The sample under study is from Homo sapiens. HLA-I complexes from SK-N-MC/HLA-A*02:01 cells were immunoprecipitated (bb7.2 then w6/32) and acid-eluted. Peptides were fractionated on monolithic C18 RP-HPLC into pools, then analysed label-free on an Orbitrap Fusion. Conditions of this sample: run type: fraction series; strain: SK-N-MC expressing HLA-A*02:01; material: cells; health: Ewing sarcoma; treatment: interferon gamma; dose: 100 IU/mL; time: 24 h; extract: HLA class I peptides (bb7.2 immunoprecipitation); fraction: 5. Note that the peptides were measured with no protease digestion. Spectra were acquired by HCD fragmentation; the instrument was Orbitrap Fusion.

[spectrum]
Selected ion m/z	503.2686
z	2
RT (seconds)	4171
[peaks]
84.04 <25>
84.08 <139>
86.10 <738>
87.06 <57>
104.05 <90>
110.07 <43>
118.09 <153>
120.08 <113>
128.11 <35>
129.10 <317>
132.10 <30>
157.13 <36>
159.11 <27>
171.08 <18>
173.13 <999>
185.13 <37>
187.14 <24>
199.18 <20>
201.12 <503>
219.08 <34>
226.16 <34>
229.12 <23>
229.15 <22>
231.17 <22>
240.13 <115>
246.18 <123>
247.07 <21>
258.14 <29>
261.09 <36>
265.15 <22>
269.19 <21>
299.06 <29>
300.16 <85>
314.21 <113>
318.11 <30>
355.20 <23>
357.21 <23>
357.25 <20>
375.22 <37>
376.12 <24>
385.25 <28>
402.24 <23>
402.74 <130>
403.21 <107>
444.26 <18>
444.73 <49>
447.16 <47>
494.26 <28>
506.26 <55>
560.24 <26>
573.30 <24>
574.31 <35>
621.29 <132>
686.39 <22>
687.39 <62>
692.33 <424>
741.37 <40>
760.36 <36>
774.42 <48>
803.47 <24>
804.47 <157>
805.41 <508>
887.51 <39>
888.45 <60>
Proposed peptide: SLIADMEKV - near certain
Formula: C43H76N10O15S | Calculated monoisotopic mass: 1004.5212 Da | Mass error: +1.4 ppm | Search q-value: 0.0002 | Protein match: Tigger transposable element-derived protein 1 (TIGD1, Q96MW7) | Location: 77-85 | Measured neutral mass: 1004.523 Da | Order not fixed by the main ion series: S1-L2
Labelled peaks:
ion	m/z
a2	173.13
immonium L/I	86.10
y7	805.41
b2	201.12
y6	692.33
y1	118.09
immonium K-NH3	84.08
y5	621.29
y2	246.18
EK-H2O internal	240.13
b3	314.21
y7²⁺	403.21
immonium M	104.05
IAD internal	300.16
b8	888.45
y4	506.26
b8²⁺	444.73
ADME internal	447.16
IA internal	185.13
y3	375.22
IA-CO internal	157.13
b7	760.36
ME internal	261.09
DM-CO internal	219.08
ADM internal	318.11
EK internal	258.14
b4	385.25
parent-H2O²⁺	494.26
immonium E-H2O	84.04
DME internal	376.12
y3-H2O	357.21
y2-NH3	229.15
DM internal	247.07
a4	357.25